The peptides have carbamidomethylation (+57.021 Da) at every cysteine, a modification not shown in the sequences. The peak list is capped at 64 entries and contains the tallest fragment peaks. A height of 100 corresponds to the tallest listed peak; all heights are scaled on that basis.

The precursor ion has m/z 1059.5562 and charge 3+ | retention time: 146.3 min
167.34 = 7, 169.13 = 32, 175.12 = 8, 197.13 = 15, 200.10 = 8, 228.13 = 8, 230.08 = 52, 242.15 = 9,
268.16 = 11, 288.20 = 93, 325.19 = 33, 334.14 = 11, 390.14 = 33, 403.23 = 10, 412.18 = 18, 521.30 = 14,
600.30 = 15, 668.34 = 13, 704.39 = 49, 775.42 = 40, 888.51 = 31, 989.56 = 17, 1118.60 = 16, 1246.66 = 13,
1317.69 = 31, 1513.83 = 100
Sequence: STYPVQLTEAGQQFLPVAQETIASLTDIR, fairly high, 90%
Modifications: none
Error: +2.1 ppm
Source protein: Transcriptional regulator, LysR family (SPOA0281, Q5LKU8)
Taxon: Ruegeria pomeroyi
Measured neutral mass: 3175.647 Da
Order taken from the database: S1-L15, P16-V17, S24-T26
Identified fragments:
ion	m/z
y1	175.12
y2	288.20
y3	403.23
y6	704.39
y7	775.42
y8	888.51
y9	989.56
y10	1118.60
y11	1246.66
y12	1317.69
y14	1513.83
b3-H2O	334.14
int. PV-CO	169.13
int. PV	197.13
int. AQ	200.10
int. VQ	228.13
int. QL	242.15
int. PVA	268.16
int. PVQ	325.19

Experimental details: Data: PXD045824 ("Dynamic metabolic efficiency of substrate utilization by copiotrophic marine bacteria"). Organisms in this study: Alteromonas macleodii and Ruegeria pomeroyi DSS-3. Sample details: strain: DSS-3; material: cells; medium: acetate. The protease here was trypsin. Analysis was carried out on Orbitrap Fusion.